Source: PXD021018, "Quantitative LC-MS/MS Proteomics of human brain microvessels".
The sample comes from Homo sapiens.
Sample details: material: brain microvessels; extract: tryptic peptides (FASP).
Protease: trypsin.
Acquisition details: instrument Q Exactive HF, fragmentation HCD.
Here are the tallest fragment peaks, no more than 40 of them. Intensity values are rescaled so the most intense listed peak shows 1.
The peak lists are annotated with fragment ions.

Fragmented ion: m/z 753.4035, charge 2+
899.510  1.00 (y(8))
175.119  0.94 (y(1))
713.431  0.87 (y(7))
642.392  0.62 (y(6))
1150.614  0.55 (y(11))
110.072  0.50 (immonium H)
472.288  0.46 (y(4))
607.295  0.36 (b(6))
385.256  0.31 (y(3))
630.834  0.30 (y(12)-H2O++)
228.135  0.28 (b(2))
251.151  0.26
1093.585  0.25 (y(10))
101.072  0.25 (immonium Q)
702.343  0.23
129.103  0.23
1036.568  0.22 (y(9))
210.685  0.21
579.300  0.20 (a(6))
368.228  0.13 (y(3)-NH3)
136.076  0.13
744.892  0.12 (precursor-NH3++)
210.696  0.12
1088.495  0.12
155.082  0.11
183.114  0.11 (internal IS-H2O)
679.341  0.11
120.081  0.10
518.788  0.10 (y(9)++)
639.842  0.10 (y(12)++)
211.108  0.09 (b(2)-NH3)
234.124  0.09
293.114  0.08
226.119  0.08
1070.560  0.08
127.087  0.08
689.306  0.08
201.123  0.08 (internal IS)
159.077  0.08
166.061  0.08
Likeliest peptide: LNQGGHWAGISPLR (confidence 99%)
Calculated mass: 1504.7899 Da; Share of listed intensity explained: 78%; Bond coverage: 10 of 13; Protein match: Integrin alpha-7 (ITGA7, Q13683); Protein positions: 403-416; Taxon: Homo sapiens; Observed mass: 1504.792 Da; Specificity: one end was not made by the enzyme